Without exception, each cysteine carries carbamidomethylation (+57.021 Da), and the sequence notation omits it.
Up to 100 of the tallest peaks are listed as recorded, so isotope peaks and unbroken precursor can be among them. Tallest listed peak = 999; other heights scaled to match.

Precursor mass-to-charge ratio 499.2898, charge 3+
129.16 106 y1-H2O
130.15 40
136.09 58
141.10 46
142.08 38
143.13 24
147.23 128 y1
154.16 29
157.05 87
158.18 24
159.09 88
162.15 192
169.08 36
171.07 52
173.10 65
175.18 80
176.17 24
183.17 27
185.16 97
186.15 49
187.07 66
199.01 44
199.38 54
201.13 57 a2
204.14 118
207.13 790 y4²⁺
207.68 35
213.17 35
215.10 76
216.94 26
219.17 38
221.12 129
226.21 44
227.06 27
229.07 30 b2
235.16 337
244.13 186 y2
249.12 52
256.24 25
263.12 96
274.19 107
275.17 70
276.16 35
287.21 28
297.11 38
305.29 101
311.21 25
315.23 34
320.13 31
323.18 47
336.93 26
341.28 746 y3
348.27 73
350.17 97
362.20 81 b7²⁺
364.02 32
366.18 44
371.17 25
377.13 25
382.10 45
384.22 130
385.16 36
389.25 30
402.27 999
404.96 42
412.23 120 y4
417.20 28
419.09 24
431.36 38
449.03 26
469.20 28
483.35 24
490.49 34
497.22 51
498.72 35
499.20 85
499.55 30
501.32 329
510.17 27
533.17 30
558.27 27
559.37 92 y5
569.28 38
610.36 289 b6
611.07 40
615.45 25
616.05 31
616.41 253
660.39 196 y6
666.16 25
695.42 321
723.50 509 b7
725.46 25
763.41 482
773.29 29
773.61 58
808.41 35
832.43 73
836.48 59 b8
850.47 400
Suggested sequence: LDRPAGIITFAPPK - secure, 99%
Modifications: none
Elemental formula: C70H114N18O18
Monoisotopic mass: 1494.8558 Da
Error: -5.5 ppm
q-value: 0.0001
Protein match: PCI domain-containing protein (AB1Y20_006778, A0AB34J1A2)
Protein positions: 392-405
Protein's organism: Prymnesium parvum

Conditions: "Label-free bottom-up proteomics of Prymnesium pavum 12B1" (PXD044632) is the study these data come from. The sample was obtained from Prymnesium parvum. Sample conditions: strain: 12B1; material: lyophilized cell pellet; extract: tryptic peptides (urea/SDS lysate). Enzymatic digestion was performed using trypsin. Fragmentation: HCD; instrument: Orbitrap Fusion. Fragment masses are of low resolution, good to about 0.5 m/z.